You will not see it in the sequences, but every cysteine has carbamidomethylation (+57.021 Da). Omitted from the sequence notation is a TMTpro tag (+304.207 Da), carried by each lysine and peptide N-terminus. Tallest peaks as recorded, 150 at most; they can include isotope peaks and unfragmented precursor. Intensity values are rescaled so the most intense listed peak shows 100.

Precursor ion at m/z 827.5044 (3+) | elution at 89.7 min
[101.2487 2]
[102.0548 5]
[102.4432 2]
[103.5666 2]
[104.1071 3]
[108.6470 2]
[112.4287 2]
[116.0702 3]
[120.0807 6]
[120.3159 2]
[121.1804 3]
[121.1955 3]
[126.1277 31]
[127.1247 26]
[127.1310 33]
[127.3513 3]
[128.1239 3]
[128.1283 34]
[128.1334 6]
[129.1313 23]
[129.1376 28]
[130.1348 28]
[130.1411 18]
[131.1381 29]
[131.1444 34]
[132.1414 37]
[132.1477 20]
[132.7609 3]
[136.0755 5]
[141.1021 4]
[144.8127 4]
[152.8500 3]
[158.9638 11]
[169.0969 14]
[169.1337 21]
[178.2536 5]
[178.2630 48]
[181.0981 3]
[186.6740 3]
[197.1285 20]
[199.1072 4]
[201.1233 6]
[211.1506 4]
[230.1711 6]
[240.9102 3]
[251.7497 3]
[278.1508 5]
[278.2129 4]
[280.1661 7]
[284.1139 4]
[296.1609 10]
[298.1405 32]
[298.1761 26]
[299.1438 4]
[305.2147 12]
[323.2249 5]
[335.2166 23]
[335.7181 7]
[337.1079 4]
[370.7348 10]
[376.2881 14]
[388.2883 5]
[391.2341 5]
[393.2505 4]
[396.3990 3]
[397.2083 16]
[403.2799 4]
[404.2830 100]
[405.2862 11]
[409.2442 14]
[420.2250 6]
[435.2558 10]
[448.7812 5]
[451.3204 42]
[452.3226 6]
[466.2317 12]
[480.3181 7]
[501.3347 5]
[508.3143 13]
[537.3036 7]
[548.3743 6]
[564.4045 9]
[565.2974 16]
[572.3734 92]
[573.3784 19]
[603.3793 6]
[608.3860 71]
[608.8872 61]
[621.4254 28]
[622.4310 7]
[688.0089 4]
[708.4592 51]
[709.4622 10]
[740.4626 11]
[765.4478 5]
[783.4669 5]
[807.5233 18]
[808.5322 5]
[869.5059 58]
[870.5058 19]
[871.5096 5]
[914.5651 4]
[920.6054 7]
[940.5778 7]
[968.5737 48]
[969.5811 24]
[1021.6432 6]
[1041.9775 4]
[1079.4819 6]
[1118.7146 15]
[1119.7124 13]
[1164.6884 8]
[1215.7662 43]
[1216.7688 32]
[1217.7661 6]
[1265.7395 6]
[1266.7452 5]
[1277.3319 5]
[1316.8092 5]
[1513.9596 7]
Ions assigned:
451.32,y1 +K
564.40,y2 +L
621.43,y3 +G
708.46,y4 +S
807.52,y5 +V
920.61,y6 +L
1118.71,y8 +PT
1215.77,y9 +P
608.39,y9++
1316.81,y10 +T
404.28,b1 +V
501.33,b2 +P
572.37,b3 +A
740.46,b5 +PA
869.51,b6 +E
968.57,b7 +V
1164.69,b9 +PV
1265.74,b10 +T
376.29,a1
940.58,a7
141.10,internal-PA-CO
169.10,internal-PA
169.13,internal-VP-CO
181.10,internal-TP-H2O
197.13,internal-VP
199.11,internal-TP
201.12,internal-VT
278.15,internal-TPP-H2O
280.17,internal-PVT-H2O
296.16,internal-TPP
298.14,internal-PAE
298.18,internal-PVT
397.21,internal-PAEV
409.24,internal-PPTL
466.23,internal-PAPAE
508.31,internal-PPTLV
565.30,internal-PAPAEV
102.05,imm E
305.21,cleaved tag
126.13,tag reporter
127.12,tag reporter
127.13,tag reporter
128.12,tag reporter
128.13,tag reporter
128.13,tag reporter
129.13,tag reporter
129.14,tag reporter
130.13,tag reporter
130.14,tag reporter
131.14,tag reporter
131.14,tag reporter
132.14,tag reporter
132.15,tag reporter
299.14,internal-PAE isotope
405.29,b1 isotope
452.32,y1 isotope
573.38,b3 isotope
608.89,y9++ isotope
622.43,y3 isotope
709.46,y4 isotope
808.53,y5 isotope
870.51,b6 isotope
871.51,b6 2nd isotope
969.58,b7 isotope
1119.71,y8 isotope
1216.77,y9 isotope
1217.77,y9 2nd isotope
1266.75,b10 isotope
Top candidate: VPAPAEVPVTPPTLVSGLK (prob. 99%)
PTMs: only the fixed ones
Theoretical neutral mass: 2479.4911 Da
Precursor error: +0.1 ppm
Share of listed intensity explained: 83%
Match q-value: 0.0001
Organism: Mus musculus
Neutral mass: 2479.491 Da

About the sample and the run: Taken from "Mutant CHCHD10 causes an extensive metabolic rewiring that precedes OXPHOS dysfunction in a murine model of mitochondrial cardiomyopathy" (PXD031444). Sample origin: Mus musculus. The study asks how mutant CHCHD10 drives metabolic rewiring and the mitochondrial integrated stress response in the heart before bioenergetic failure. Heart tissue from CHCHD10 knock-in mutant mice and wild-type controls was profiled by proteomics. Experimental condition: material: heart. Proteins were proteolysed with trypsin. Setup: Orbitrap Fusion Lumos, HCD.